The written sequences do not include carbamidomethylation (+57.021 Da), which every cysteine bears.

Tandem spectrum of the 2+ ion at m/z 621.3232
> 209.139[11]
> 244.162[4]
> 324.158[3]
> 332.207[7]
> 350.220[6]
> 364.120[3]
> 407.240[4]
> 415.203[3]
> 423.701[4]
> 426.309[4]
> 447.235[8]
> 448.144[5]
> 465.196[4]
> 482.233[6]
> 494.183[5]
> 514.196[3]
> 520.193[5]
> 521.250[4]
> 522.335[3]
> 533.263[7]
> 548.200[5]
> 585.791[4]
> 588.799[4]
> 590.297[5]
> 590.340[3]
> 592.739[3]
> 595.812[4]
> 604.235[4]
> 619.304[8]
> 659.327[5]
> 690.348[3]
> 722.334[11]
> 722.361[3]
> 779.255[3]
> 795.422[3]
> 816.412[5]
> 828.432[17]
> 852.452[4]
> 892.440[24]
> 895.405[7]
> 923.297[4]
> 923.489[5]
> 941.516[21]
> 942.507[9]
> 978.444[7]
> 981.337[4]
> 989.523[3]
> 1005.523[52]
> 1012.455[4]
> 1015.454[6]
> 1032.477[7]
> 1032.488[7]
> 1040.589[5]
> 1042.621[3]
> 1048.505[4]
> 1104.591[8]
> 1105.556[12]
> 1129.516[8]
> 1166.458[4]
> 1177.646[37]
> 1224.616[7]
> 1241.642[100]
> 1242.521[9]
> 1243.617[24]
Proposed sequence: HVIGLQM[+15.9949]GSNR[+14.0157]
Estimated probability: 0.85
Theoretical neutral mass: 1240.6346 Da | Intensity explained: 25% | Bonds covered: 7 of 10 | Taxon: Homo sapiens | Stretches of unproven order: Q6-M7, S9-R11
Ion assignments:
  447.235 y4
  722.334 y6
  892.440 y8
  1005.523 y9
  1104.591 y10
  350.220 b3
  407.240 b4
  795.422 b7
  852.452 b8
  1040.589 y10-CH4SO
  332.207 b3-H2O
  989.523 b10-CH4SO
  209.139 a2

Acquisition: Organism: Homo sapiens. Enzymatic digestion was performed using trypsin. The instrument in this experiment was timsTOF Pro. Fragment peaks have been charge-reduced to 1+ wherever their charge could be determined.